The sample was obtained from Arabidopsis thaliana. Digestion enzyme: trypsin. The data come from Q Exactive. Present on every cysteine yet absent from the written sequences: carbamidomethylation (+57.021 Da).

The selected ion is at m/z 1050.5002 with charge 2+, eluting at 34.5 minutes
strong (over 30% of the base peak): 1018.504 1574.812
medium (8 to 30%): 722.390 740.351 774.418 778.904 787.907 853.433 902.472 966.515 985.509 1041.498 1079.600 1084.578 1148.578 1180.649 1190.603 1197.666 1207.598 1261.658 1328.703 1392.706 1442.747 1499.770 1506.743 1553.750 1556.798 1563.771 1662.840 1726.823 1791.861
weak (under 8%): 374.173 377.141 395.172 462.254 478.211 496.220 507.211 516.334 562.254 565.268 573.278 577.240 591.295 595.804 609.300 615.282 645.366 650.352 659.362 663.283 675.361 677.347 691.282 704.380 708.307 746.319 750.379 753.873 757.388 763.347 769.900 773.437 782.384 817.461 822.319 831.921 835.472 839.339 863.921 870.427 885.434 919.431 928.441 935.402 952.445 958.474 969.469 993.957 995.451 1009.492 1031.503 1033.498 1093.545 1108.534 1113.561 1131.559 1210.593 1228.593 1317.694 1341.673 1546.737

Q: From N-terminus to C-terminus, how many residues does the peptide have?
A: Number of residues: 17.

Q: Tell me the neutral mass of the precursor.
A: Using (m/z − 1.00728) × 2, the mass is 2098.986 Da.

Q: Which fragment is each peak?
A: b3 = 374.173; y4 = 516.334; y5 = 645.366; b6-NH3 = 691.282; b6 = 708.307; y12^2+ = 753.873; y6 = 773.437; y13^2+ = 782.384; b7-NH3 = 822.319; y14-CH4SO^2+ = 831.921; b7 = 839.339; y14^2+ = 863.921; y7-NH3 = 885.434; y7 = 902.472; y15-H2O^2+ = 919.431; y15^2+ = 928.441; b8-NH3 = 935.402; b8 = 952.445; y8-CH4SO = 985.509; y16^2+ = 993.957; p-CH4SO^2+ = 1018.504; y8-H2O = 1031.503; b9-H2O = 1033.498; p-H2O^2+ = 1041.498; y9-CH4SO = 1084.578; y9-NH3 = 1131.559; y9 = 1148.578; y10-CH4SO = 1197.666; y10 = 1261.658; y11-CH4SO = 1328.703; y11 = 1392.706; y12-CH4SO = 1442.747; y13-CH4SO = 1499.770; y12 = 1506.743; y13-NH3 = 1546.737; y13 = 1563.771; y14-CH4SO = 1662.840; y14 = 1726.823

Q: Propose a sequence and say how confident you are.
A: LMEYGNMLVM[Oxidation]EQENVKR [0.99]

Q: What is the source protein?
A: Ribulose bisphosphate carboxylase/oxygenase activase, chloroplastic (RCA, P10896), residues 393 to 409; number of other genes with the same peptide: 1.

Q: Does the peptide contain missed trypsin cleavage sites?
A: Missed sites: 1, after K16.

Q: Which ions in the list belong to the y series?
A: y4, y5, y6, y7, y9, y10, y11, y12, y13, y14, y15 and y16.

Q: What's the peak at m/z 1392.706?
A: m/z 1392.706 corresponds to y11, i.e. the last 11 residues (MLVMEQENVKR), charge 1+.